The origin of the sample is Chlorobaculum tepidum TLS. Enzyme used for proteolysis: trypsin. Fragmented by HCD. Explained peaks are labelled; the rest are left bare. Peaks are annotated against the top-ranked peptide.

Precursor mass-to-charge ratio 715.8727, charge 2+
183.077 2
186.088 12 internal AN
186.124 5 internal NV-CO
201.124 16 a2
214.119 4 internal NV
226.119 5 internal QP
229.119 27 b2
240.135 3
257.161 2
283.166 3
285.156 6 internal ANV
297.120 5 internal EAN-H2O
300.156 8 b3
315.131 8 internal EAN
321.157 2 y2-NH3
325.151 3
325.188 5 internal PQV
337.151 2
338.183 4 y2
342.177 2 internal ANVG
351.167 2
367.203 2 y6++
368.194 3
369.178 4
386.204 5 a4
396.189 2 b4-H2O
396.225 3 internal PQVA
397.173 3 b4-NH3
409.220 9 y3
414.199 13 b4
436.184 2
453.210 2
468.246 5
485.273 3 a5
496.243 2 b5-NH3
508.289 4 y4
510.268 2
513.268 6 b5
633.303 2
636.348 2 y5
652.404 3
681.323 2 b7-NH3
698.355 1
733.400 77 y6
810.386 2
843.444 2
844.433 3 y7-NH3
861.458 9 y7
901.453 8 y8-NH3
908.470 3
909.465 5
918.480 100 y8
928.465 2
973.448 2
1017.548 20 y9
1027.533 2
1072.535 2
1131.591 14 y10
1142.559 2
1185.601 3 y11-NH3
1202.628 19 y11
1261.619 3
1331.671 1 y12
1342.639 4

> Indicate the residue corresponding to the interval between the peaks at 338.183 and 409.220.
The peaks are 71.037 apart, matching alanine (A) with residue mass 71.037.

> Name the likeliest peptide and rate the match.
VEANVGQPQVAYR [99%]

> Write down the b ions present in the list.
b2, b3, b4 and b5.